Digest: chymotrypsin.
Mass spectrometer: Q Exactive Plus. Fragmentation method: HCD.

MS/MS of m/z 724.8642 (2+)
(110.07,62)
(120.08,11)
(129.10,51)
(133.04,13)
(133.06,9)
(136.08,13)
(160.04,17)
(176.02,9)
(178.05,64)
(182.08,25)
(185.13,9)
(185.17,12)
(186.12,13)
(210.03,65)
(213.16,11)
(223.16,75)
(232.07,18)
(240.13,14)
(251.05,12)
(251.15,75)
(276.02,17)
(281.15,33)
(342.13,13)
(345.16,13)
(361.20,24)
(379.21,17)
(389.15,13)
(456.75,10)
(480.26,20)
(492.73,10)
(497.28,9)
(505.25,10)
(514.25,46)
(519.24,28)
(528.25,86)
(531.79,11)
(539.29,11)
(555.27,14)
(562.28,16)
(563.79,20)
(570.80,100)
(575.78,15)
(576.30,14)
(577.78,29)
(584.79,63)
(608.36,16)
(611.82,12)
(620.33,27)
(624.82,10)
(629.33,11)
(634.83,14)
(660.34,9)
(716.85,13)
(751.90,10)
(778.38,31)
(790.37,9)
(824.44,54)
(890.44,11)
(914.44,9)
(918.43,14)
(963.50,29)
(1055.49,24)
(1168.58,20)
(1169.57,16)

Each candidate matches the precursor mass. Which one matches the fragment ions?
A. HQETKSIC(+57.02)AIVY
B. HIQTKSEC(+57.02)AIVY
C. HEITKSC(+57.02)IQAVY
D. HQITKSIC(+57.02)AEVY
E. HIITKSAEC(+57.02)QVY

Best fit: B

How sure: confident
Assigned peaks: 528.25 b9^2, 251.15 b2, 223.16 a2, 584.79 b10^2, 110.07 H immonium, 281.15 y2, 519.24 b9-18^2, 182.08 y1, 361.20 b3-18, 1055.49 b9, 1168.58 b10, 480.26 b4, 379.21 b3, 608.36 b5, 575.78 b10-18^2, 136.08 Y immonium, 345.16 internal C(+57.02)AI, 133.04 C(cam) immonium, 492.73 b8^2